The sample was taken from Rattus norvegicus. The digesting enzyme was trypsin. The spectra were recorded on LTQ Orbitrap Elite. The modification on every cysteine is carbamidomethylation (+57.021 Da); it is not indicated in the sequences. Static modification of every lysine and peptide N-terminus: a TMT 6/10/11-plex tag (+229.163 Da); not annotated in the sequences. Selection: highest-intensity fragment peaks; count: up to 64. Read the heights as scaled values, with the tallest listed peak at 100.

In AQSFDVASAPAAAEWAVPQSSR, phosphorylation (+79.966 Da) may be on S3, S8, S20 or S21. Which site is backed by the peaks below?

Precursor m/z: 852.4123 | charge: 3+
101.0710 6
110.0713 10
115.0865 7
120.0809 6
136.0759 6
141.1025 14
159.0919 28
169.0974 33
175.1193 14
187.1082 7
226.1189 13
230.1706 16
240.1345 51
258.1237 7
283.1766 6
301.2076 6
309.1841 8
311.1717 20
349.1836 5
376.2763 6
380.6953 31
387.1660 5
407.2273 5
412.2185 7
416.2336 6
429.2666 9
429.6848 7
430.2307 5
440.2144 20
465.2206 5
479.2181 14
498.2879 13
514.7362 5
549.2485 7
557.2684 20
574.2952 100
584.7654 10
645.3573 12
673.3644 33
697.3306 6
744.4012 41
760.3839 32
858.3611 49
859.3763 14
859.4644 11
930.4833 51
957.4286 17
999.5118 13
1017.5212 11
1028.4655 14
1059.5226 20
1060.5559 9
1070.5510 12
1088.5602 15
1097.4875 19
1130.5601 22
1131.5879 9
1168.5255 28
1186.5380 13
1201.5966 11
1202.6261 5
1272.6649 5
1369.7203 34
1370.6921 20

The site that agrees with b5 at 858.3611, b6 at 957.4286 and b7 at 1028.4655 is S3 and not S8. The fragment evidence, y5 at 574.2952, y7 at 744.4012 and b5 at 858.3611, agrees with S3 but not with S20. Compatible with y5 at 574.2952, y7 at 744.4012 and b5 at 858.3611: S3. Not compatible: S21. The modification resides on S3; written in full, AQS[+79.9663]FDVASAPAAAEWAVPQSSR.

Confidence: 0.99
Peak annotations: {"imm Q": 101.0710, "imm F": 120.0809, "AP-CO internal": 141.1025, "imm W": 159.0919, "AP internal": 169.0974, "y1": 175.1193, "PQ internal": 226.1189, "whole tag": 230.1706, "APA internal": 240.1345, "WA internal": 258.1237, "b1": 301.2076, "APAA internal": 311.1717, "y3": 349.1836, "AEW internal": 387.1660, "VPQS internal": 412.2185, "b2": 429.2666, "PAAAE internal": 440.2144, "b3-H3PO4": 498.2879, "y5-NH3": 557.2684, "y5": 574.2952, "b4-H3PO4": 645.3573, "y6": 673.3644, "y7": 744.4012, "b5-H3PO4": 760.3839, "b5": 858.3611, "y8": 930.4833, "b6": 957.4286, "b8-H3PO4": 1017.5212, "b7": 1028.4655, "y9": 1059.5226, "b9-H3PO4": 1088.5602, "b8-H2O": 1097.4875, "y10": 1130.5601, "b9-H2O": 1168.5255, "b9": 1186.5380, "y11": 1201.5966}